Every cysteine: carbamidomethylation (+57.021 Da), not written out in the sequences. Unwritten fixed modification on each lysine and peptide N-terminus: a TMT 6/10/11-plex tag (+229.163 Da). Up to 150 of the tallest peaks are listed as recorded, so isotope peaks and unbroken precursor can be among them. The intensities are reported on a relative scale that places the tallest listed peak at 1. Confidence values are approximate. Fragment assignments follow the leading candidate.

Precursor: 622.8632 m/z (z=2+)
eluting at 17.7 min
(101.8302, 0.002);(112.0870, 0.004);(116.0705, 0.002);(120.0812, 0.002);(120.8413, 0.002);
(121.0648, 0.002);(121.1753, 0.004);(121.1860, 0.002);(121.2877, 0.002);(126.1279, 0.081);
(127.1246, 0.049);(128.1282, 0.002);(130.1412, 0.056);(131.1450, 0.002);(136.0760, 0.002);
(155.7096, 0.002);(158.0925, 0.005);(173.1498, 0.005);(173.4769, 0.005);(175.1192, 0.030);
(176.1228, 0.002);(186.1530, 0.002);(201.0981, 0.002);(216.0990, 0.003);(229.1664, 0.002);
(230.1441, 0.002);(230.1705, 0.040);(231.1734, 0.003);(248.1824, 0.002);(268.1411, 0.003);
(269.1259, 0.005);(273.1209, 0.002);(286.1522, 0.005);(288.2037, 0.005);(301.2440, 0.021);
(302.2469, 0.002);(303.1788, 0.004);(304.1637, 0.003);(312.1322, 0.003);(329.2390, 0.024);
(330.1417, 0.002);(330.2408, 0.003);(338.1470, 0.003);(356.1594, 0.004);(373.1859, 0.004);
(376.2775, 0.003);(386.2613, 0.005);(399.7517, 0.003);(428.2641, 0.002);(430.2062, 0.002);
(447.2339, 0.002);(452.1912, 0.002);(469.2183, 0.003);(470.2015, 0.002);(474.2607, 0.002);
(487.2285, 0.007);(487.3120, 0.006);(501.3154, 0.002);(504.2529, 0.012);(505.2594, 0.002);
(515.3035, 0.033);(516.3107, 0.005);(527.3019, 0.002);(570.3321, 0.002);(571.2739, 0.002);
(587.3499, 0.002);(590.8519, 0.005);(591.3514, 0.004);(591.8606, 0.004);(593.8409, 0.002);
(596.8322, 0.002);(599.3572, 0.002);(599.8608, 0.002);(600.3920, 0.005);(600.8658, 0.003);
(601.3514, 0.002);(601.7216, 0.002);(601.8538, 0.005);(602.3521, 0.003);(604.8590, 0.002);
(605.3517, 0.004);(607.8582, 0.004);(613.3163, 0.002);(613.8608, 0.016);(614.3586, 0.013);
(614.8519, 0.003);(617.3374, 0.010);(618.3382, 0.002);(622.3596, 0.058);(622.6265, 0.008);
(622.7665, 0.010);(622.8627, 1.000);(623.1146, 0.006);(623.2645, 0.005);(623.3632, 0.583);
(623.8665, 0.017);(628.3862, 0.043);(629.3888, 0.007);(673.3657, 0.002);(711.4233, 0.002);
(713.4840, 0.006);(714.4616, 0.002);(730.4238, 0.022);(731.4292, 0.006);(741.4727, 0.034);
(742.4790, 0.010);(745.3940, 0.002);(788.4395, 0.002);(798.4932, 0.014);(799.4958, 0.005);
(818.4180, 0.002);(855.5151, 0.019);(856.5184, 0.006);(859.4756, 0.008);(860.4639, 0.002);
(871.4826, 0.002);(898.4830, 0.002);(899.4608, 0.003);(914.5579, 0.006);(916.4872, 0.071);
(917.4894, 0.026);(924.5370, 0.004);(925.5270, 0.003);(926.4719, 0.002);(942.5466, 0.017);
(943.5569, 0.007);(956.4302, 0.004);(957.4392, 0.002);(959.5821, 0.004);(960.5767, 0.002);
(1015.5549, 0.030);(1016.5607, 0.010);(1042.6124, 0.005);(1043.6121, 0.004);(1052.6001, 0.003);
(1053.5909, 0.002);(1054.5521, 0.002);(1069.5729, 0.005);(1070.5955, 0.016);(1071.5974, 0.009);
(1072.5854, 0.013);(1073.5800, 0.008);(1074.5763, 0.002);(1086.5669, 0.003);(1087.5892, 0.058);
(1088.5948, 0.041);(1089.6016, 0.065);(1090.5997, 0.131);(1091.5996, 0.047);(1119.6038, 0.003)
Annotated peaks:
mz,ion
175.1192,y1 +R
303.1788,y2 +Q
447.2339,y4 +GS
504.2529,y5 +G
617.3374,y6 +I
730.4238,y7 +L
916.4872,y9 +GE
329.2390,b1 +V
386.2613,b2 +G
515.3035,b3 +E
628.3862,b4 +L
741.4727,b5 +I
798.4932,b6 +G
855.5151,b7 +G
942.5466,b8 +S
158.0925,y1-NH3
286.1522,y2-NH3
373.1859,y3-NH3
430.2062,y4-NH3
487.2285,y5-NH3
898.4830,y9-H2O
899.4608,y9-NH3
924.5370,b8-H2O
1052.6001,b9-H2O
301.2440,a1
487.3120,a3
600.3920,a4
914.5579,a8
613.8608,prec-H2O^2
622.8627,prec^2
216.0990,internal SQ
273.1209,internal GSQ
330.1417,internal GGSQ
112.0870,immonium R-NH3
230.1705,whole tag
126.1279,tag reporter
127.1246,tag reporter
128.1282,tag reporter
130.1412,tag reporter
131.1450,tag reporter
176.1228,y1 isotope
231.1734,whole tag isotope
302.2469,a1 isotope
330.2408,b1 isotope
505.2594,y5 isotope
516.3107,b3 isotope
614.3586,prec-H2O^2 isotope
618.3382,y6 isotope
623.3632,prec^2 isotope
623.8665,prec^2 2nd isotope
629.3888,b4 isotope
731.4292,y7 isotope
742.4790,b5 isotope
799.4958,b6 isotope
856.5184,b7 isotope
917.4894,y9 isotope
943.5569,b8 isotope
Candidates, best first:
1) VGELIGGSQR (99%)
Modifications: only the fixed ones
Chemical formula: C50[13C]4H94N15[15N]O17
Calculated mass: 1243.7087 Da
Matched intensity: 77%
Bond coverage: 9 of 9
Protein: asparagine--tRNA ligase (CHLRE_03g193800v5, A0A2K3DYJ4)
Residues: 421-430
Species: Chlamydomonas reinhardtii
Observed mass: 1243.712 Da
Order not fixed by the main ion series: none

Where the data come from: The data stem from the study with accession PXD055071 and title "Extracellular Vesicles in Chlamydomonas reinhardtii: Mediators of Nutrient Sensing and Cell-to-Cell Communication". The sample was prepared from Chlamydomonas reinhardtii. The proteins had been digested by trypsin. The fragmentation method was HCD, and the measurements were made on Orbitrap Fusion.